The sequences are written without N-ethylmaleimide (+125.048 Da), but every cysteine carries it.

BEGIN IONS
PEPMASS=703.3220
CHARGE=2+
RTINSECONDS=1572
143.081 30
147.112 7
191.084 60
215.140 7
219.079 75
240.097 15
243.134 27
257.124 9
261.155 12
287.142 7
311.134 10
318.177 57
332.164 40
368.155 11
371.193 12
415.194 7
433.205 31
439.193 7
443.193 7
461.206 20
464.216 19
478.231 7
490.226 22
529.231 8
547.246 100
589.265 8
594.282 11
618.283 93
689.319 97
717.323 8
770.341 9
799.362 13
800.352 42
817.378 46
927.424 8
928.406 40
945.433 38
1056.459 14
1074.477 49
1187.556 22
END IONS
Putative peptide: SMLEQQAAGGN[Deamidated]GGGK 99%
Modifications: deamidation on N11
Chemical formula: C55H92N18O23S
Calculated monoisotopic mass: 1404.6303 Da
Matched intensity: 91%
Bond coverage: 12 of 14
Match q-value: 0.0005
Precursor neutral mass: 1404.629 Da
Order not shown by the fragments: S1-M2
Matched peaks:
| m/z | ion |
|---|---|
| 143.08 | internal AA |
| 147.11 | y1+ |
| 191.08 | a2+ |
| 215.14 | internal LE-CO |
| 219.08 | b2+ |
| 243.13 | internal LE |
| 257.12 | internal QQ |
| 261.16 | y3+ |
| 318.18 | y4+ |
| 332.16 | b3+ |
| 371.19 | internal LEQ |
| 433.21 | y5+ |
| 443.19 | b4-H2O+ |
| 461.21 | b4+ |
| 490.23 | y6+ |
| 529.23 | y12-NH3++ |
| 547.25 | y7+ |
| 589.27 | b5+ |
| 594.28 | y13++ |
| 618.28 | y8+ |
| 689.32 | y9+ |
| 717.32 | b6+ |
| 770.34 | b7-H2O+ |
| 800.35 | y10-NH3+ |
| 817.38 | y10+ |
| 928.41 | y11-NH3+ |
| 945.43 | y11+ |
| 1056.46 | y12-H2O+ |
| 1074.48 | y12+ |
| 1187.56 | y13+ |

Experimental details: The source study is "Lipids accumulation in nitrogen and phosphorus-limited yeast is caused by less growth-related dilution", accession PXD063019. The study covers Yarrowia lipolytica and Rhodotorula toruloides. Experimental condition: strain: IFO0880; material: cells; method: label-free data-dependent acquisition, Orbitrap Fusion Lumos. The protease here was trypsin. Fragmented using HCD.